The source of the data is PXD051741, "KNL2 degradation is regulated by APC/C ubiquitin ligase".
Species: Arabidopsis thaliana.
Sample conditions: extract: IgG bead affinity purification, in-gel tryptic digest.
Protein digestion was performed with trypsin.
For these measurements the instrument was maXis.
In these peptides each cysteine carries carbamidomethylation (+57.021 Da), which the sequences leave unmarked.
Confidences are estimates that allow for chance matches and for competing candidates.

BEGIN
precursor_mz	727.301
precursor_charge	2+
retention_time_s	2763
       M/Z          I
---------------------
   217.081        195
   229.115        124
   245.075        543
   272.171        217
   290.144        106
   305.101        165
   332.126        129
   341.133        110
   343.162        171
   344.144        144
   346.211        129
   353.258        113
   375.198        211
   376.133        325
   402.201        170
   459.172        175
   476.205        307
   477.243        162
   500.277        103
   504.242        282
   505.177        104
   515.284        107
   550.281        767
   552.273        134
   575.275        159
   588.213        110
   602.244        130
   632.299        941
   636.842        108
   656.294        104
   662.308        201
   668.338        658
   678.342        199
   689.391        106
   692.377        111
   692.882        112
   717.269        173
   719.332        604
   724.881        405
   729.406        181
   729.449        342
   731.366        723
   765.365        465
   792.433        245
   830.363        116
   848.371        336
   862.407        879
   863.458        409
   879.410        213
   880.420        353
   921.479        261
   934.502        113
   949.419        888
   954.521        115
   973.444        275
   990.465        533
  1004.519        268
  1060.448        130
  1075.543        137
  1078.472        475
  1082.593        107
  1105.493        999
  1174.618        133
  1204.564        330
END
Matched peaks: 290.14 y2 +DR | 476.21 y4 +AD | 575.28 y5 +V | 662.31 y6 +S | 719.33 y7 +G | 848.37 y8 +E | 949.42 y9 +T | 1078.47 y10 +E | 305.10 b2 +[+42.0106]-MM | 376.13 b3 +A | 505.18 b4 +E | 830.36 y8-H2O | 1060.45 y10-H2O | 588.21 b5-H2O | 717.27 b6-H2O | 332.13 int. MAE
Candidate sequences: {"[+42.0106]-MMAETEGSVADDR": "99%"}
Modifications: acetylation on the N-terminus
Bonds covered: 9 of 12
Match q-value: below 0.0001